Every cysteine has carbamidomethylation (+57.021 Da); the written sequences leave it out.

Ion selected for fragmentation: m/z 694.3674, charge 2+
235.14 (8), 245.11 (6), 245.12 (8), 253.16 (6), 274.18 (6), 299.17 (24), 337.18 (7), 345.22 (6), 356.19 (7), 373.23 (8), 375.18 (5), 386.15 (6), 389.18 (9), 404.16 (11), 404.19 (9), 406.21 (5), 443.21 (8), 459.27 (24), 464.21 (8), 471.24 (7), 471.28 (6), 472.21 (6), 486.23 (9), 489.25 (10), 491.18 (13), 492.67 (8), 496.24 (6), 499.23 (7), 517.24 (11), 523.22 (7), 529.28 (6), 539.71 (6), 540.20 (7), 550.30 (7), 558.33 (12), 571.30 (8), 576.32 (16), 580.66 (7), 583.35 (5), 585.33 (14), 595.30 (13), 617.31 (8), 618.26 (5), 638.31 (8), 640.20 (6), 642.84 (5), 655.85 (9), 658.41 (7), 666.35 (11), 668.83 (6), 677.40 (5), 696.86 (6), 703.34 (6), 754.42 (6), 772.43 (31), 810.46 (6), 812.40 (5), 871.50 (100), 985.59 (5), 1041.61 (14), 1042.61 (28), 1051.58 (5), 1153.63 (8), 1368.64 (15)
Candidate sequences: {"SMQGLVDVVNAVR": "99%"}
Mods: none
Formula: C58H102N18O19S
Intensity explained: 46%
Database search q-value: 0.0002
Protein match: histidine kinase (CCNA_02842, A0A0H3CAU7)
What each peak is: 274.18 y2 | 345.22 y3 | 459.27 y4 | 558.33 y5 | 772.43 y7 | 871.50 y8 | 1041.61 y10 | 585.33 y11^2+ | 404.16 b4 | 517.24 b5 | 754.42 y7-H2O | 576.32 y11-H2O^2+ | 386.15 b4-H2O | 499.23 b5-H2O | 812.40 b8-H2O | 489.25 a5 | 299.17 internal QGL

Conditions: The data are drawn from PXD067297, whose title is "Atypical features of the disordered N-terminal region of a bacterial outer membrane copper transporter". Biological source: Caulobacter vibrioides NA1000. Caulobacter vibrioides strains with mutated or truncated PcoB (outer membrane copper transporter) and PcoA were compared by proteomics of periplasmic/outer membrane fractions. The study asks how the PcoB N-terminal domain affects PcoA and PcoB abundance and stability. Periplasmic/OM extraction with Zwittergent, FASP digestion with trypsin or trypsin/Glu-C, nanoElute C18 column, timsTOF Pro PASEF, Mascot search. The peptides come from proteins digested with trypsin. MS used: timsTOF Pro.